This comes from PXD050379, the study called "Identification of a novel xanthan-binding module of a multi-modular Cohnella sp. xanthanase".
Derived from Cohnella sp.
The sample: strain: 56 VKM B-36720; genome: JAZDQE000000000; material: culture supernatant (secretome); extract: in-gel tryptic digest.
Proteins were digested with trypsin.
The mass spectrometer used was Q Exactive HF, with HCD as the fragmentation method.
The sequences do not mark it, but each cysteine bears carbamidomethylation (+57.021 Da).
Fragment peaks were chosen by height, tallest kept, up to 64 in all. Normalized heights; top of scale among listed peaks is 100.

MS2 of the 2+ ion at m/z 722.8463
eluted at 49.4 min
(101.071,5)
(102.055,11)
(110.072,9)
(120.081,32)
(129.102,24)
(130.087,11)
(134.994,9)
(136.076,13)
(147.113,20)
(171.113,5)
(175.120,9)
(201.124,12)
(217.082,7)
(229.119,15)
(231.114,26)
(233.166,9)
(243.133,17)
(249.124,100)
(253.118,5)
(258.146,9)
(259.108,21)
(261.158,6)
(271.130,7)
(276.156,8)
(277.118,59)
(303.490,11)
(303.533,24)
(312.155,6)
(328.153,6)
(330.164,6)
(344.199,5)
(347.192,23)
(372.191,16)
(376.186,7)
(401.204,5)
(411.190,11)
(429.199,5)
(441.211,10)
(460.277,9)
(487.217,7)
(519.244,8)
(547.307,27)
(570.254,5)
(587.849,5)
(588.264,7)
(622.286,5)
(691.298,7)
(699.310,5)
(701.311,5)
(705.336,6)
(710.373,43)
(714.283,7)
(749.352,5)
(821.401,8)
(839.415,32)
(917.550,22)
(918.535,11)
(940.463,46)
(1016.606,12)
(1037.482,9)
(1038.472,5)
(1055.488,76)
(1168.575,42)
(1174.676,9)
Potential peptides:
1. EFLDTEYSLAEK | 0.99
Modified residues: none
Chemical formula: C65H97N13O24
Monoisotopic mass: 1443.6769 Da
Explained intensity: 73%
From protein: Sporulation protein Cse60 (KB449_13510, A0ABT6TGN0)
Protein positions: 6-17
Stretches of unproven order: E1-F2
Marked peaks:
102.055,a1
120.081,imm F
129.102,y1-18
130.087,y1-17
136.076,imm Y
147.113,y1
201.124,int(SL)
217.082,int(DT)
229.119,int(LD)
233.166,int(FL-28)
249.124,a2
258.146,y2-18
259.108,b2-18
261.158,int(FL)
276.156,y2
277.118,b2
330.164,y3-17
347.192,y3
372.191,b3-18
376.186,int(FLD)
401.204,int(SLAE)
460.277,y4
487.217,b4-18
519.244,y9-18(2+)
547.307,y5
588.264,b5-18
710.373,y6
821.401,y7-18
839.415,y7
940.463,y8
1037.482,y9-18
1038.472,y9-17
1055.488,y9
1168.575,y10